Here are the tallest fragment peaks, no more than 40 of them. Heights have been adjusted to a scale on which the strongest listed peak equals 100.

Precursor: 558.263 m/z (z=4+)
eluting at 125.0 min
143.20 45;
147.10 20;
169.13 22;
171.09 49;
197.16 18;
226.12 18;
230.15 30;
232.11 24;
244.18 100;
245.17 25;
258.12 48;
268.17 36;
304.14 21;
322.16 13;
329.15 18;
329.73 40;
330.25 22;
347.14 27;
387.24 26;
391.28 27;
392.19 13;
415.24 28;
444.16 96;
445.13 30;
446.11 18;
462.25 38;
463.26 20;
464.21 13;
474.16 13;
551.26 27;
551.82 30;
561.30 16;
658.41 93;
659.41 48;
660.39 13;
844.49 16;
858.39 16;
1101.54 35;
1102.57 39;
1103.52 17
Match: AVSSFFSGSC(cam)VPC(cam)ADPVAFPK
Probability correct: 0.99
Other possibilities: none in contention
Chemical formula: C100H148N24O30S2 | Intensity explained: 57% | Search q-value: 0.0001
Peak labels:
a2 143.20
y1 147.10
b2 171.09
y2-H2O 226.12
a3 230.15
y4^2+ 232.11
y2 244.18
b3 258.12
y6^2+ 329.73
y7^2+ 387.24
y3 391.28
y4 462.25
b5-H2O 474.16
y10^2+ 551.26
y5 561.30
y6 658.41
y6 13C 659.41
y8 844.49
y10 1101.54

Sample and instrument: The origin of the sample is Mus musculus. Proteins were proteolysed with trypsin. Fragment masses are of low resolution, good to about 0.5 m/z.